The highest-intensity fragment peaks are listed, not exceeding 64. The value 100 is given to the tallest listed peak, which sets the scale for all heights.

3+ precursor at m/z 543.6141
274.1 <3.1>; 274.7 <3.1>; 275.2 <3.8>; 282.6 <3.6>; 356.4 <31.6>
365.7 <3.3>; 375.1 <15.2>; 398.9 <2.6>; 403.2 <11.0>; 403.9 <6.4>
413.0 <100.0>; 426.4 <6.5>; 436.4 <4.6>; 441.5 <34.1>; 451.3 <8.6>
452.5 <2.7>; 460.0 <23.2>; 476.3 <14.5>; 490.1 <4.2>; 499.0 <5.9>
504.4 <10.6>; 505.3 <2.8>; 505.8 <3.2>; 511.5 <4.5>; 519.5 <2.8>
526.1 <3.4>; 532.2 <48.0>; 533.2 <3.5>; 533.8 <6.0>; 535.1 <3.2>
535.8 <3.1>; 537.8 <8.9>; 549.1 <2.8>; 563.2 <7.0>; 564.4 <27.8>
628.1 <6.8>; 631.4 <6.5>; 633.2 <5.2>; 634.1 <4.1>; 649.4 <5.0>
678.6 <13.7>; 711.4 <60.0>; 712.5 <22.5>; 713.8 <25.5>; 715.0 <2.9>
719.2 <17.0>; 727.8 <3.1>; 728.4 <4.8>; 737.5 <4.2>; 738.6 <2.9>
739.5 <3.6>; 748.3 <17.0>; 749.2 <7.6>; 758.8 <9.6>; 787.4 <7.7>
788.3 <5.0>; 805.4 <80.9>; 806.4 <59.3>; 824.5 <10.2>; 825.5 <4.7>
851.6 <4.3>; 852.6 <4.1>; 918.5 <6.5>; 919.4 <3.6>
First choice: (tmtpro)-MQFLGDEETVR
How sure: 0.99
Mods: a TMTpro tag on the N-terminus
Chemical formula: C64[13C]7H114N16[15N]2O23S
Precursor mass error: +0.3 ppm
Share of listed intensity explained: 62%
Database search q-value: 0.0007
Protein: Phosphoglycerate mutase 1 (Pgam1, Q9DBJ1)
Species: Mus musculus
Stretches of unproven order: D6-E7, E8-T9, V10-R11
Annotated peaks:
413.0,b4 2+
805.4,y7
711.4,b3
441.5,b5 2+
356.4,b3 2+
564.4,b2
460.0,y8 2+
712.5,b3 isotope
719.2,b10-H2O 2+
748.3,y6
375.1,y6 2+ or y3
678.6,b9 2+
403.2,y7 2+
504.4,y4
824.5,b4
537.8,parent-H2O 3+
749.2,y6 isotope
918.5,y8
825.5,b4 isotope
436.4,b1
919.4,y8 isotope
274.1,y2
505.3,y4 isotope

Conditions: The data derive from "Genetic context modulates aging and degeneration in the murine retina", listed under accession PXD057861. Sample source (organism): Mus musculus. Digestion: trypsin. How were the spectra acquired? On Orbitrap Eclipse, using CID. Fragment tolerance: 0.5 m/z.